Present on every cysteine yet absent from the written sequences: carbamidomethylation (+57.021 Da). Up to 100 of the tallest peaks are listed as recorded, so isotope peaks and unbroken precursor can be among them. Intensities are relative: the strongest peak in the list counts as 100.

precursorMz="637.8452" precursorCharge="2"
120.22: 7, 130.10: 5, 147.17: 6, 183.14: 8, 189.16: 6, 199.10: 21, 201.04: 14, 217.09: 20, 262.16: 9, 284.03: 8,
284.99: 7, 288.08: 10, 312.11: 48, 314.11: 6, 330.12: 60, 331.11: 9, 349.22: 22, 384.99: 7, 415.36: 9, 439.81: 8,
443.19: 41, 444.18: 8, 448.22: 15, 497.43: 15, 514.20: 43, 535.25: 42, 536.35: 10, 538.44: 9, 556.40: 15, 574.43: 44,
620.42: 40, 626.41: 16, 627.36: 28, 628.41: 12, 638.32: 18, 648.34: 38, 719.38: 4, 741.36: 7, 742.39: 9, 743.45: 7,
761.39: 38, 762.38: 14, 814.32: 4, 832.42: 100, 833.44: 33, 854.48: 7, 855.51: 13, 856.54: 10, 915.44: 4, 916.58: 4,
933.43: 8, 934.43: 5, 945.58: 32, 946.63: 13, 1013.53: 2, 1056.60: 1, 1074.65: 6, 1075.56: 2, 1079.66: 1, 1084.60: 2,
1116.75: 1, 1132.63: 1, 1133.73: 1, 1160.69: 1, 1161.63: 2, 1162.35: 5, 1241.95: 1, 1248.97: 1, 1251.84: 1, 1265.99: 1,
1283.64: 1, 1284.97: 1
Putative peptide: (ac)-ASEIALLSVSDK (prob. 99%)
Elemental formula: C55H95N13O21; Calculated mass: 1273.6765 Da; Explained intensity: 64%; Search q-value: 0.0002; Organism: Danio rerio; Precursor neutral mass: 1273.676 Da; Stretches of unproven order: none
Assigned peaks: y1 147.17, y2 262.16, y3 349.22, y4 448.22, y5 535.25, y6 648.34, y7 761.39, y8 832.42, y9 945.58, y10 1074.65, y11 1161.63, b2 201.04, b3 330.12, b4 443.19, b5 514.20, b6 627.36, b10 1013.53, y1-NH3 130.10, y8-H2O 814.32, y10-H2O 1056.60, b2-H2O 183.14, b3-H2O 312.11, b4 M+1 444.18, y5 M+1 536.35, b6 M+1 628.41, y7 M+1 762.38, y8 M+1 833.44, y9 M+1 946.63, y10 M+1 1075.56

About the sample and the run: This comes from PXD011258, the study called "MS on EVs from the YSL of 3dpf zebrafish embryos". The sample was taken from Danio rerio. Embryos dissociated with collagenase I; exosomes isolated from supernatant by ultracentrifugation; GFP-trap enrichment; nanoLC C18 100 min gradient on Orbitrap Fusion, HCD with ion trap MS2. Sample details: material: extracellular vesicles. enzyme=trypsin. These are HCD spectra acquired on LTQ Orbitrap. Fragment m/z values are accurate only to about 0.5.